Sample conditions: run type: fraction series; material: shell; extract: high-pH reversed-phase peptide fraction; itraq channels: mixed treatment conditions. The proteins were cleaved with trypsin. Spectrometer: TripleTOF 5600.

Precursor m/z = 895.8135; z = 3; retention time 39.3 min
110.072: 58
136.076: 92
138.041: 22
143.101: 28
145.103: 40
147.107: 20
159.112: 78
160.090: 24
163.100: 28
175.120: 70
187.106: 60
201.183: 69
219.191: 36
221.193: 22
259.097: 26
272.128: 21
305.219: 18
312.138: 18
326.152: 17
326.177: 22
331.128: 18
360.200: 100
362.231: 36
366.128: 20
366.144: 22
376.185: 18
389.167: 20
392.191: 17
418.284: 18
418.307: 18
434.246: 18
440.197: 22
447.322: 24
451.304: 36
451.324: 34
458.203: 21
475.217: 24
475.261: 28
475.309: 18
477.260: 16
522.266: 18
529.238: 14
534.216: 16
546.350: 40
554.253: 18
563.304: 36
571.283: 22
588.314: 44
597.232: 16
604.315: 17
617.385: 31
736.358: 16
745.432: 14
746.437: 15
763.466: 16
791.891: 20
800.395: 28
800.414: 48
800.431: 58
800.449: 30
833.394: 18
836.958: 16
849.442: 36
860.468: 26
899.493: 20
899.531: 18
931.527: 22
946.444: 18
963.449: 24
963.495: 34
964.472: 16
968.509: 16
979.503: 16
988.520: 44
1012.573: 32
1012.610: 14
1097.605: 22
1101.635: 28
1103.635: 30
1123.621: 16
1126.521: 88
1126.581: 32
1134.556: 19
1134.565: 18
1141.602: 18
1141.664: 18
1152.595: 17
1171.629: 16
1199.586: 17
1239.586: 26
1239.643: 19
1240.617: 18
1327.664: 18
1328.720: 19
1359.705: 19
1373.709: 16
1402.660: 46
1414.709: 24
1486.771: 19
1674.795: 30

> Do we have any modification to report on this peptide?
Yes, the peptide carries an iTRAQ 8-plex tag on the N-terminus.

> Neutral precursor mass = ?
(m/z − 1.00728) × 3 = 2684.419 Da.

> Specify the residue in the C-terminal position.
R (arginine).

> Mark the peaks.
175.120 (y1+), 376.185 (y4+), 475.261 (y5+), 604.315 (y6+), 800.431 (y8+), 899.493 (y9+), 1012.573 (y10+), 1141.602 (y11+), 1414.709 (y13+), 362.231 (b1+), 475.309 (b2+), 546.350 (b3+), 617.385 (b4+), 745.432 (b5+), 1123.621 (y11-H2O+), 447.322 (a2+), 110.072 (immonium H)

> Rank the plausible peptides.
(+304.21)-GIAAQNAGHFSWEIVPVEVSGGR
Confidence: high
Not ruled out: none

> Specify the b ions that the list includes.
b1, b2, b3, b4 and b5.

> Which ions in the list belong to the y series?
y1, y4, y5, y6, y8, y9, y10, y11 and y13.